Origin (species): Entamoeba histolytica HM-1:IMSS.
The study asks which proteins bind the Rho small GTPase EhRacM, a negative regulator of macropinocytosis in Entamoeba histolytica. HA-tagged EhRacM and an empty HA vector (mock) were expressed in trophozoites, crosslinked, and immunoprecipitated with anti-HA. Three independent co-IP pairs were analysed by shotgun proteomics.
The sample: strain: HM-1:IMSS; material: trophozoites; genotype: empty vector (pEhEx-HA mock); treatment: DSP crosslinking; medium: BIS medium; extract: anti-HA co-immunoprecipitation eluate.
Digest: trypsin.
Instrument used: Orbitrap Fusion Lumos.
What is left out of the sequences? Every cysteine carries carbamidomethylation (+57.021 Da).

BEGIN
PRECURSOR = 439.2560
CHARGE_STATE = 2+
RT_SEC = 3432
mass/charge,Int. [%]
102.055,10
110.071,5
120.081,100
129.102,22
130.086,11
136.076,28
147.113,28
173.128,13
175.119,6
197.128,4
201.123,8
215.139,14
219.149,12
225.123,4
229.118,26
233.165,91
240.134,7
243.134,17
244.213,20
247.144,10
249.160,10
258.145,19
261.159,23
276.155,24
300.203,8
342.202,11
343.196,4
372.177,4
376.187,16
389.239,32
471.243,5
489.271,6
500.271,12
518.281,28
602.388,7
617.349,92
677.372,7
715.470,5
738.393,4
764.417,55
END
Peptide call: LFVELEK
Confidence in the match: near certain
Mods: none | Formula: C42H68N8O12 | Mass error: +2.0 ppm | Bonds covered: 6 of 6 | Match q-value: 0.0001 | Protein match: Proteasome regulatory subunit, putative (EHI_054230, C4M6T7) | Location: 28-34 | Measured neutral mass: 876.497 Da
Identified fragments:
- 120.081: immonium F
- 617.349: y5
- 233.165: a2
- 764.417: y6
- 389.239: y3
- 147.113: y1
- 518.281: y4
- 229.118: VE internal
- 276.155: y2
- 261.159: b2
- 129.102: y1-H2O
- 258.145: y2-H2O
- 243.134: EL internal
- 376.187: FVE internal
- 215.139: EL-CO internal
- 500.271: y4-H2O
- 219.149: FV-CO internal
- 342.202: VEL internal
- 130.086: y1-NH3
- 247.144: FV internal
- 102.055: immonium E
- 201.123: VE-CO internal
- 489.271: b4
- 471.243: VELE internal
- 372.177: ELE internal
- 225.123: EL-H2O internal